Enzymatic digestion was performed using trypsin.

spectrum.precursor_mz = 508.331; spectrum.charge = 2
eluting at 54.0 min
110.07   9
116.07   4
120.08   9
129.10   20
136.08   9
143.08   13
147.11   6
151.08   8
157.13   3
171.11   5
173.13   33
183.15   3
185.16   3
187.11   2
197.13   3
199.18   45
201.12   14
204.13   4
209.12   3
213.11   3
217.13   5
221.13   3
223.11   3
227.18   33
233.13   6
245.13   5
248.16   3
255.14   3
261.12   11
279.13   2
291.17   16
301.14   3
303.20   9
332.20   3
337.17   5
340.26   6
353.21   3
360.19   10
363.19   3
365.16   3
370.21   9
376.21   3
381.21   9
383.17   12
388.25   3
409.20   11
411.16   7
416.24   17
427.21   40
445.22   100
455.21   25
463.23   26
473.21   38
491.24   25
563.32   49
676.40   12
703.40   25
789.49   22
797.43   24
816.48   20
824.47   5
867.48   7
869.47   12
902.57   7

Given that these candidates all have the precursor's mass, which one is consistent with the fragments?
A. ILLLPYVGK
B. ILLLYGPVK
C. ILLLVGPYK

Candidate A: ILLLPYVGK. Matched b and y ions stand at 9 for A, 7 for B and 7 for C.

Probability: 99%
Labelled peaks: [(129.10, "y1-H2O"), (136.08, "imm(Y)"), (147.11, "y1"), (187.11, "y2-NH3"), (199.18, "a2"), (204.13, "y2"), (227.18, "b2"), (303.20, "y3"), (340.26, "b3"), (360.19, "int PYV"), (563.32, "y5"), (676.40, "y6"), (789.49, "y7"), (902.57, "y8")]